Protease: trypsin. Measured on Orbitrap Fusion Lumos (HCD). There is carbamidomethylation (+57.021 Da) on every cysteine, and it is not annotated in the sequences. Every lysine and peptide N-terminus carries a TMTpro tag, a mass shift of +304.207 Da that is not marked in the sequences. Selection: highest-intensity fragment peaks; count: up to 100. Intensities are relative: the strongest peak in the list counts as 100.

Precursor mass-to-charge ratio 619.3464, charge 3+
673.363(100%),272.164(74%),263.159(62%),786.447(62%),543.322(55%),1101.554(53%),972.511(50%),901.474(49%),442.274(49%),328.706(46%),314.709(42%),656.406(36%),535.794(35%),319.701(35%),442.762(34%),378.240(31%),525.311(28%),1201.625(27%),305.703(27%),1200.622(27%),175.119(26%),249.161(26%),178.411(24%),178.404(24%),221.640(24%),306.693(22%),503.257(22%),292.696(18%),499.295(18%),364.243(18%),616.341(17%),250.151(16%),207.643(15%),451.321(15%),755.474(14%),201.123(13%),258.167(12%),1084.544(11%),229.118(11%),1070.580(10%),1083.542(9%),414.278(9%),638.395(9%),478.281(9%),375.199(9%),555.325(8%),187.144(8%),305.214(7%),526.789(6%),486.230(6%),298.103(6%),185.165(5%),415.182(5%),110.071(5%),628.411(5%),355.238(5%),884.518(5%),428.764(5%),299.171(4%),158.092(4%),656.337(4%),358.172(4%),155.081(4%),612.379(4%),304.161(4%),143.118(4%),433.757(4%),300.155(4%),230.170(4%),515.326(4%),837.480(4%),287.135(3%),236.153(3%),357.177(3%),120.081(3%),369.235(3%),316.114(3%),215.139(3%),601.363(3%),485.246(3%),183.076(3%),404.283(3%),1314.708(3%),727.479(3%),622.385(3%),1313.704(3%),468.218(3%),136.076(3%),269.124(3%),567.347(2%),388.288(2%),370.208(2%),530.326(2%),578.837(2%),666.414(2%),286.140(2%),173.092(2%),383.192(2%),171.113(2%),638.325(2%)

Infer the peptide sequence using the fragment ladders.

The precursor sits at m/z 619.3464 with charge 3+, so the neutral mass is 1855.017 Da.

y series, C-terminal end first, starting from the mass of water plus a proton (19.018):
y1 175.119: +156.101 = R
y2 304.161: +129.042 = E
y3 375.199: +71.038 = A
y4 503.257: +128.058 = Q
y5 616.341: +113.084 = L/I
y6 673.363: +57.022 = G
y7 786.447: +113.084 = L/I
y8 901.474: +115.027 = D
y9 972.511: +71.037 = A
y10 1101.554: +129.043 = E
y11 1200.622: +99.068 = V
y12 1313.704: +113.082 = L/I
From the last y ion to the whole peptide (MH+): 542.32 = a gap, perhaps H + T, after taking off the terminal +304.21

b ladder, read from the N-terminal end, beginning with a proton (1.007):
b1 442.274: +441.267 = H with the terminal +304.21
b2 543.322: +101.048 = T
b3 656.406: +113.084 = L/I
b4 755.474: +99.068 = V
b5 884.518: +129.044 = E
b? 1070.580: +186.062 = a gap, perhaps W, or A + D, or E + G

The sequence assigned to this spectrum is HTLVEADIGIQAER, and its computed mass is 1855.012 Da. Caveat: nothing in these steps tells L from I.

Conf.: high, 99%
Ion assignments:
| m/z | ion |
|---|---|
| 110.071 | H immonium |
| 143.118 | internal IG-CO |
| 158.092 | y1-NH3 |
| 171.113 | internal IG |
| 175.119 | y1 |
| 187.144 | internal TL-CO |
| 201.123 | internal VE-CO |
| 215.139 | internal TL |
| 221.640 | b1²⁺ |
| 229.118 | internal VE |
| 263.159 | b2-H2O²⁺ |
| 272.164 | b2²⁺ |
| 286.140 | internal DIG |
| 287.135 | y2-NH3 |
| 298.103 | internal EAD-H2O |
| 299.171 | internal GIQ |
| 300.155 | internal VEA |
| 304.161 | y2 |
| 305.214 | cleaved tag |
| 316.114 | internal EAD |
| 319.701 | b3-H2O²⁺ |
| 328.706 | b3²⁺ |
| 357.177 | internal ADIG |
| 358.172 | y3-NH3 |
| 369.235 | b4-H2O²⁺ |
| 370.208 | internal GIQA |
| 375.199 | y3 |
| 378.240 | b4²⁺ |
| 414.278 | a1 |
| 415.182 | internal VEAD |
| 433.757 | b5-H2O²⁺ |
| 442.274 | b1 |
| 442.762 | b5²⁺ |
| 478.281 | b6²⁺ |
| 485.246 | y4-H2O |
| 486.230 | y4-NH3 |
| 503.257 | y4 |
| 515.326 | a2 |
| 525.311 | b2-H2O |
| 526.789 | b7-H2O²⁺ |
| 535.794 | b7²⁺ |
| 543.322 | b2 |
| 616.341 | y5 |
| 628.411 | a3 |
| 638.395 | b3-H2O |
| 656.337 | y6-NH3 |
| 656.406 | b3 |
| 673.363 | y6 |
| 727.479 | a4 |
| 755.474 | b4 |
| 786.447 | y7 |
| 884.518 | b5 |
| 901.474 | y8 |
| 972.511 | y9 |
| 1070.580 | b7 |
| 1083.542 | y10-H2O |
| 1084.544 | y10-H2O+i |
| 1101.554 | y10 |
| 1200.622 | y11 |
| 1201.625 | y11+i |
| 1313.704 | y12 |
| 1314.708 | y12+i |